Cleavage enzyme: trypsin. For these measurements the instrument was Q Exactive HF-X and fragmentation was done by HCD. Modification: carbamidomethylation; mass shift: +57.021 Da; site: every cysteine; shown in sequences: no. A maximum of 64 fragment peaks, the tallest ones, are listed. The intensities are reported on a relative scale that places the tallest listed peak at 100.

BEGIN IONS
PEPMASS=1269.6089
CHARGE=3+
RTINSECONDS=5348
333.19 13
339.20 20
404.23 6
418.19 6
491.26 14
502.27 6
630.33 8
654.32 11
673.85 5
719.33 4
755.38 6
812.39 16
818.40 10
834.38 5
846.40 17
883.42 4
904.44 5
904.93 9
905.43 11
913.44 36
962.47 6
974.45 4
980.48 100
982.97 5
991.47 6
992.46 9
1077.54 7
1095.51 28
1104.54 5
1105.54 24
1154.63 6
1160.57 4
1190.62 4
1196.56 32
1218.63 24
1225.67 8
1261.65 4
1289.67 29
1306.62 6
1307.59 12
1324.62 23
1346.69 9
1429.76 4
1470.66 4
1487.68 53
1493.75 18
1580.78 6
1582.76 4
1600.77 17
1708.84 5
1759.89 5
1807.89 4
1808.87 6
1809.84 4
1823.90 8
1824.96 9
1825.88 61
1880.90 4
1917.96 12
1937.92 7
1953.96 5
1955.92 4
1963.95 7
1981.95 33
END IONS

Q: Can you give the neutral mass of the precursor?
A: The value is 3805.805 Da, the product of (m/z − 1.00728) and 3.

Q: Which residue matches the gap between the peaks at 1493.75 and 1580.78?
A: That is a gap of 87.03, so it matches serine (S) (residue mass 87.03).

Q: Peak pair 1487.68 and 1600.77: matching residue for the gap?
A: Between the peaks lies a gap of 113.09, matching leucine or isoleucine (L/I), for which the residue mass is 113.08.

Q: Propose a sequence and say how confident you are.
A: GGM(ox)RPFGVSSILAGFSQDGTPQIYQTDPAGTYSAWK
Posterior probability: 0.99

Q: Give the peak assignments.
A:
333.19 y2
404.23 y3
491.26 y4
654.32 y5
755.38 y6
812.39 y7
883.42 y8
980.48 y9
1095.51 y10
1196.56 y11
1324.62 y12
1487.68 y13
1600.77 y14
1825.88 y16
913.44 y16++
418.19 b4
719.33 b7
818.40 b8
905.43 b9
992.46 b10
1105.54 b11
1218.63 b12
1289.67 b13
1346.69 b14
673.85 b14++
1493.75 b15
1580.78 b16
1708.84 b17
1880.90 b19
1981.95 b20
991.47 b20++
1160.57 b23++
962.47 y9-H2O
1306.62 y12-H2O
1307.59 y12-NH3
1470.66 y13-NH3
1582.76 y14-H2O
1808.87 y16-NH3
904.44 y16-H2O++
904.93 y16-NH3++
974.45 b10-H2O
1154.63 b12-CH4SO
1225.67 b13-CH4SO
1429.76 b15-CH4SO
1759.89 b18-CH4SO
1917.96 b20-CH4SO
1963.95 b20-H2O
982.97 b20-NH3++
1953.96 a20
339.20 int(PQI)
502.27 int(PQIY)
630.33 int(PQIYQ)